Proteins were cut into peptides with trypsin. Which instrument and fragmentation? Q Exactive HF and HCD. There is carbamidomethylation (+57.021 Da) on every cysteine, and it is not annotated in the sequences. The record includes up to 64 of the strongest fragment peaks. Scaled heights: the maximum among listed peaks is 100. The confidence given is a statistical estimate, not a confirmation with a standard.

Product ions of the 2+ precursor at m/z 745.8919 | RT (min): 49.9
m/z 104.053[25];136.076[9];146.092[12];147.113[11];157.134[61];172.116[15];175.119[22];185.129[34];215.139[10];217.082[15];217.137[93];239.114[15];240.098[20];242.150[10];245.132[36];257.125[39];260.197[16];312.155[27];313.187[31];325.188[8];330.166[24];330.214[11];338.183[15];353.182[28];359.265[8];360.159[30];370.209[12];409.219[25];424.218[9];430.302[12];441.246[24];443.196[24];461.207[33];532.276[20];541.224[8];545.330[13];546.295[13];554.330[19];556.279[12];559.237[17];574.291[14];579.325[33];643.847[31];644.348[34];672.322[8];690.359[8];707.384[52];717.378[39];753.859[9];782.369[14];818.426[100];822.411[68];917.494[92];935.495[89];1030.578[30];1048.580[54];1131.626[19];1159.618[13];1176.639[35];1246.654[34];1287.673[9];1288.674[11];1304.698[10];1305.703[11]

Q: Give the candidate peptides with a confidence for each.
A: MLDTLVTGDDAVLK, probability 0.99

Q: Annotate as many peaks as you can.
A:
104.05  Imm-M
147.11  y1
217.14  a2
245.13  b2
260.20  y2
312.16  internal-LDT-H2O
330.17  internal-LDT
359.27  y3
360.16  b3
430.30  y4
443.20  b4-H2O
461.21  b4
545.33  y5
546.30  a5
556.28  b5-H2O
574.29  b5
717.38  y7
818.43  y8
917.49  y9
1030.58  y10
1131.63  y11
1246.65  y12
Looks chimeric with: AIQQLLDQGLAYR/2 at m/z 744.91, with y1 175.12, b2 185.13, b3 313.19, y2 338.18, y3 409.22, b4 441.25, b5 554.33, y5 579.33, y6 707.38, y7 822.41, y8 935.50, y9 1048.58, y10 1176.64, y11 1304.70